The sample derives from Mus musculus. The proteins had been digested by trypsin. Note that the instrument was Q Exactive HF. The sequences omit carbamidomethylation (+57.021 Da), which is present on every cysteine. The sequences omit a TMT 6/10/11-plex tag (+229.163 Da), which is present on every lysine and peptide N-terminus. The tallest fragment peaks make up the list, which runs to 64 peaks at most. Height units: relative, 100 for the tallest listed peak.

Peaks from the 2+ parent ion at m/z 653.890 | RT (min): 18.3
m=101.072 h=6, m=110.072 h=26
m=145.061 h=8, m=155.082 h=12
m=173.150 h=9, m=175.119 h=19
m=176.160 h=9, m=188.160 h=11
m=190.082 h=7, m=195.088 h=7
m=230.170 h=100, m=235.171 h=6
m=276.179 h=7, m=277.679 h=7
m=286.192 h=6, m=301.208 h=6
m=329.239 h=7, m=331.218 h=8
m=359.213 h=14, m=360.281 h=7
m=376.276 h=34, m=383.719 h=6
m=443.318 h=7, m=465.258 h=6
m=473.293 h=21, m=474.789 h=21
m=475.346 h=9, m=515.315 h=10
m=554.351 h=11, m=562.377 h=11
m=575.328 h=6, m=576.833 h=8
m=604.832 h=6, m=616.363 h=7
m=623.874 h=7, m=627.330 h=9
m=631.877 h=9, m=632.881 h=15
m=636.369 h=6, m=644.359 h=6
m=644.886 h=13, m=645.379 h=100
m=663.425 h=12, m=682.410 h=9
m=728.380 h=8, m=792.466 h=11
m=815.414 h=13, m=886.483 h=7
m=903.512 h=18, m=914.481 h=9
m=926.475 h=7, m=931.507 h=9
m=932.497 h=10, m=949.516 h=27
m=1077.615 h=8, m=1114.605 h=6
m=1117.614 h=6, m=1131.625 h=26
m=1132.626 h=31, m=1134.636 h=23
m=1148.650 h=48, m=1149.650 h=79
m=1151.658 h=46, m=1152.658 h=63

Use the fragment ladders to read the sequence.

Precursor m/z 653.890 at 2+ works out to 1305.765 Da neutral mass.

y ions: C-terminus first, starting mass water plus a proton (19.018):
y1 376.276: +357.258 = K(+229.16)
y2 475.346: +99.070 = V
y3 562.377: +87.031 = S
y4 663.425: +101.048 = T
y5 792.466: +129.041 = E
MH+ - last y ion: 514.31 = perhaps E + R, or V + W, after taking off the terminal +229.16 (order unknown)

b ions in order from the N-terminus, measured from a proton (1.007):
b1 359.213: +358.206 = E with the terminal +229.16
b2 515.315: +156.102 = R
b3 644.359: +129.044 = E
b? 931.507: +287.148 = perhaps M + R (order unknown)
Taking water and the last b ion from MH+ leaves 357.26 = K(+229.16)

This spectrum was matched to ERETSVK, which has a computed mass of 1305.766 Da.

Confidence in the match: 0.99
Annotation: y1 (376.28) | y2 (475.35) | y3 (562.38) | y4 (663.43) | y5 (792.47) | y6^2 (474.79) | b1 (359.21) | b2 (515.32) | b3 (644.36) | b6 (931.51) | b3-NH3 (627.33) | b4-NH3 (728.38) | b5-NH3 (815.41) | b6-NH3 (914.48) | a1 (331.22) | a3 (616.36) | a6 (903.51) | parent-H2O^2 (644.89) | parent-NH3^2 (645.38) | tag ion (230.17)